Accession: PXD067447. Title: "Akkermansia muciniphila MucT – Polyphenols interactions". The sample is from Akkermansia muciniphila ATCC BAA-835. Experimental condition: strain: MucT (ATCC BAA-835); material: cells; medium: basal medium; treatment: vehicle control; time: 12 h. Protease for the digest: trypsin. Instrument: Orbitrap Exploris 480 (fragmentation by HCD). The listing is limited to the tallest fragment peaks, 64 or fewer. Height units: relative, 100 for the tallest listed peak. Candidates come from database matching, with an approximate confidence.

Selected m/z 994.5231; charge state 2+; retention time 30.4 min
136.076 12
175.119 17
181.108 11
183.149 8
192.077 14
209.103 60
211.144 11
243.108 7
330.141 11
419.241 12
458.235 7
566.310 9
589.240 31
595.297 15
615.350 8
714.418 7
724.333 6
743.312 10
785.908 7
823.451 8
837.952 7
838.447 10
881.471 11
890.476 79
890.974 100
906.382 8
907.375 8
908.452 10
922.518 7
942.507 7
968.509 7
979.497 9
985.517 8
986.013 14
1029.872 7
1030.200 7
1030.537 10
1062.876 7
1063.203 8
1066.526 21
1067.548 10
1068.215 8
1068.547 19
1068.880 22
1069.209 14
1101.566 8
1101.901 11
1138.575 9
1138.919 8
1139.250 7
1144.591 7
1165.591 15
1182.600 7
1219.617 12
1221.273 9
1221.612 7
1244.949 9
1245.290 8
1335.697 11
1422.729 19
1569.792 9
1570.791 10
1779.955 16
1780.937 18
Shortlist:
* AHPLFSGLVSAALEHKSHS (0.99)
PTMs: none
Monoisotopic mass: 1987.0276 Da
Error: +2.1 ppm
Matched intensity: 58%
Bond coverage: 13 of 18
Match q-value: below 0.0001
Protein: CTP synthase (pyrG, B2ULX0)
Measured neutral mass: 1987.032 Da
Residues whose order the peaks leave open: A1-H2, P3-L4, G7-L8, A12-L13, H18-S19
Fragment annotation:
| m/z | ion |
|---|---|
| 243.108 | y2 +HS |
| 330.141 | y3 +S |
| 458.235 | y4 +K |
| 595.297 | y5 +H |
| 724.333 | y6 +E |
| 908.452 | y8 +AL |
| 979.497 | y9 +A |
| 1066.526 | y10 +S |
| 1165.591 | y11 +V |
| 1335.697 | y13 +GL |
| 1422.729 | y14 +S |
| 1569.792 | y15 +F |
| 1779.955 | y17 +PL |
| 890.476 | y17++ |
| 209.103 | b2 +AH |
| 419.241 | b4 +PL |
| 566.310 | b5 +F |
| 823.451 | b8 +SGL |
| 922.518 | b9 +V |
| 881.471 | y17-H2O++ |
| 181.108 | a2 |
| 985.517 | prec-H2O++ |
| 986.013 | prec-NH3++ |
| 183.149 | int PL-CO |
| 211.144 | int PL |
| 615.350 | int PLFSGL |
| 890.974 | y17++ iso1 |
| 1570.791 | y15 iso1 |